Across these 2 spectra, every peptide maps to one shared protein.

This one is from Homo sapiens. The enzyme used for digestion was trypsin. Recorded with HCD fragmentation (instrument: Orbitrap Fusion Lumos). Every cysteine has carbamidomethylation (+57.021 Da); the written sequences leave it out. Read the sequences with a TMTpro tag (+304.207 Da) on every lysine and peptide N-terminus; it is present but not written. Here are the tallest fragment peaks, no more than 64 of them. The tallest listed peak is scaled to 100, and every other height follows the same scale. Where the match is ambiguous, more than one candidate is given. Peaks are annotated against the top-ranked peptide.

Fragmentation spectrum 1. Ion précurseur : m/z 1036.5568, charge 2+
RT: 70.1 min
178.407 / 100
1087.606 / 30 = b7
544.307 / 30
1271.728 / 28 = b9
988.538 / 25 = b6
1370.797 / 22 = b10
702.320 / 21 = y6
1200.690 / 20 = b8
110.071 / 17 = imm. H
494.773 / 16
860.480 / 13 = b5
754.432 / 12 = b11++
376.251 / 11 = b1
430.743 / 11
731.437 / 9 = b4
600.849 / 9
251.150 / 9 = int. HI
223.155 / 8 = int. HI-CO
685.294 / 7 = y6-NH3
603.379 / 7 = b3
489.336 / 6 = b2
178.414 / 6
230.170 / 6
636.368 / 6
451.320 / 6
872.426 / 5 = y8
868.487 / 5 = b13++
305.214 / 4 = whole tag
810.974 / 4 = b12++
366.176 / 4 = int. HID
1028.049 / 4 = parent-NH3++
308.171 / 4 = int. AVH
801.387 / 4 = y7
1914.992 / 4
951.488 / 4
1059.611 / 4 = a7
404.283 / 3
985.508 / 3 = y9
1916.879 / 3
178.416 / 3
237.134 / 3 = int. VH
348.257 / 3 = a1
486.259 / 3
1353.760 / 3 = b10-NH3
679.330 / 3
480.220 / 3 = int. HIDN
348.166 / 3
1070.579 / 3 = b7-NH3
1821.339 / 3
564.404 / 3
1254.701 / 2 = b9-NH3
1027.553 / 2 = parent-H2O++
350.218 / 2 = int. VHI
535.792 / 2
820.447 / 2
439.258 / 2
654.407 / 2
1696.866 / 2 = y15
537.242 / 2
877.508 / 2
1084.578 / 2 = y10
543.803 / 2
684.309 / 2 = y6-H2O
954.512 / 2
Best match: ALNQEQVIAVHIDNGF, probability 99%

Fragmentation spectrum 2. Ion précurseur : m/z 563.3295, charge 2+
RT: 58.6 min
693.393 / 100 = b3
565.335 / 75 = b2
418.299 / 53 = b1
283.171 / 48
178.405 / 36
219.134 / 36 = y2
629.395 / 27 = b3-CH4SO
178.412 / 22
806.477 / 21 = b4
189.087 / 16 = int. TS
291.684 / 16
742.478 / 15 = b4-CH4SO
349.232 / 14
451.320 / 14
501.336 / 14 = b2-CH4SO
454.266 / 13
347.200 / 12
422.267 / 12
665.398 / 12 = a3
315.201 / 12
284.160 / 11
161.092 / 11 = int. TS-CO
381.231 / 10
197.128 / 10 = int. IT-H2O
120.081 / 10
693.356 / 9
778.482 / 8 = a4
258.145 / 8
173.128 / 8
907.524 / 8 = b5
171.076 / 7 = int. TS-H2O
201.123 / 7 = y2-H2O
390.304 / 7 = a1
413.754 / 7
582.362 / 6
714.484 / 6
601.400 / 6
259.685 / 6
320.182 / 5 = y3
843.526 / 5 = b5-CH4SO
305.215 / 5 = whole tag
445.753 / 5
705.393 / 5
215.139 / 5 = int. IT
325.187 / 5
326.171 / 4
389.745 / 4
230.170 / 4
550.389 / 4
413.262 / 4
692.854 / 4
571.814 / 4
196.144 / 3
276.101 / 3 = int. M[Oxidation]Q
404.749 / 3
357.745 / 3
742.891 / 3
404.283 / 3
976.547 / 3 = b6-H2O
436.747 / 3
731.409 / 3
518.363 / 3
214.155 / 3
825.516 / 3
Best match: LM[Oxidation]QITSL, probability 98%

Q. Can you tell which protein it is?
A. GMP synthase [glutamine-hydrolyzing] (GMPS, P49915).

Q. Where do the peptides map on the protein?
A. ALNQEQVIAVHIDNGF (259-274), LMQITSL (498-504).

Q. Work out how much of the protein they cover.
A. 23 of the 693 residues, or 3%.